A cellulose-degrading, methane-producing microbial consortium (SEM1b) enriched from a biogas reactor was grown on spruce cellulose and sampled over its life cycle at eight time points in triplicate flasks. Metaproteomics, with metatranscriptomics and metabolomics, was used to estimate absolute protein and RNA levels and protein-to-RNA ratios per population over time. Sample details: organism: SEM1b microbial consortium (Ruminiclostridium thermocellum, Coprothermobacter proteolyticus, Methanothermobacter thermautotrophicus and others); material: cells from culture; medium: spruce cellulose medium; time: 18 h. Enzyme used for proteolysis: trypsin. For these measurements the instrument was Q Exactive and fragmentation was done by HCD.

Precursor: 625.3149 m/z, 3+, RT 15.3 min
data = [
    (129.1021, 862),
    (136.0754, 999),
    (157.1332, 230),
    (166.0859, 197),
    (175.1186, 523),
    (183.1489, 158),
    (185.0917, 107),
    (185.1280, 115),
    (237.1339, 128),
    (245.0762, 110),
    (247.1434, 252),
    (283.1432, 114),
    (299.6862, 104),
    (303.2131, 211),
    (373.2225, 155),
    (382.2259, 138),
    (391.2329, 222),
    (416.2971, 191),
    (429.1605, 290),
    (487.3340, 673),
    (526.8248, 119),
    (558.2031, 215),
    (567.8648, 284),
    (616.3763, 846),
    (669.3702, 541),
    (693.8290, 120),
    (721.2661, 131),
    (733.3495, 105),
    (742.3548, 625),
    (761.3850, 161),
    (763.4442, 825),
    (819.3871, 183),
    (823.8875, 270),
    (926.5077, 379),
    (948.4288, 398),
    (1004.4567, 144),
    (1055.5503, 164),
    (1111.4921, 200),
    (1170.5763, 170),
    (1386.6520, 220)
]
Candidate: KVYPSEDEYFEAIKR 99%
Elemental formula: C86H128N20O27; Theoretical neutral mass: 1872.9258 Da; Cleavages seen: 12 of 14; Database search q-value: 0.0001; From protein: PTS system fructose/mannose-specific IIC component (COPRO5265_1497, B5Y675); Position in protein: 317-331; Organism: Coprothermobacter proteolyticus; Precursor neutral mass: 1872.923 Da; Residues whose order the peaks leave open: K1-V2, S5-E6
Annotation: Imm-Y = 136.0754, internal-AI-CO = 157.1332, y1 = 175.1186, internal-PS = 185.0917, internal-AI = 185.1280, internal-ED = 245.0762, y5-H2O^2 = 299.6862, y2 = 303.2131, b3-H2O = 373.2225, y6^2 = 382.2259, b3 = 391.2329, y3 = 416.2971, internal-PSED = 429.1605, y4 = 487.3340, internal-PSEDE = 558.2031, y5 = 616.3763, y11^2 = 693.8290, internal-PSEDEY = 721.2661, y12-H2O^2 = 733.3495, y12^2 = 742.3548, y6 = 763.4442, b7 = 819.3871, y13^2 = 823.8875, y7 = 926.5077, b8 = 948.4288, y8 = 1055.5503, b9 = 1111.4921, y9 = 1170.5763, y11 = 1386.6520